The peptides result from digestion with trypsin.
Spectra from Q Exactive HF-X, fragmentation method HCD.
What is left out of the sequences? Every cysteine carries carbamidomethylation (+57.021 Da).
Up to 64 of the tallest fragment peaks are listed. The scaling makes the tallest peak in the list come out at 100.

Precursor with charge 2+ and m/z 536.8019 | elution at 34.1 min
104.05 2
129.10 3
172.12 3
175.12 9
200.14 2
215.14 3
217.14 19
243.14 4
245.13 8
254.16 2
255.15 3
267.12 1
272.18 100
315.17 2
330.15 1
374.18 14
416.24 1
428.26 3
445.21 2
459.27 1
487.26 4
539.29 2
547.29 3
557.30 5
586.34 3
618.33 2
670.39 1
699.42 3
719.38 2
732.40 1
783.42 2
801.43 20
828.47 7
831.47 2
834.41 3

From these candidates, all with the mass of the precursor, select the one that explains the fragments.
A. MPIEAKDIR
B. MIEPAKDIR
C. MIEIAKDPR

Answer C: MIEIAKDPR. b and y ions matched: 1 for A, 5 for B and 9 for C.

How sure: high, 99%
Assignments: 104.05 is imm. M, 175.12 is y1, 200.14 is int. AK, 215.14 is int. IE-28, 217.14 is a2, 243.14 is int. IE, 245.13 is b2, 254.16 is y2-18, 255.15 is y2-17, 272.18 is y2, 315.17 is int. AKD, 374.18 is b3, 428.26 is int. IAKD, 459.27 is a4, 487.26 is b4, 586.34 is y5, 699.42 is y6, 783.42 is b7-18, 801.43 is b7, 828.47 is y7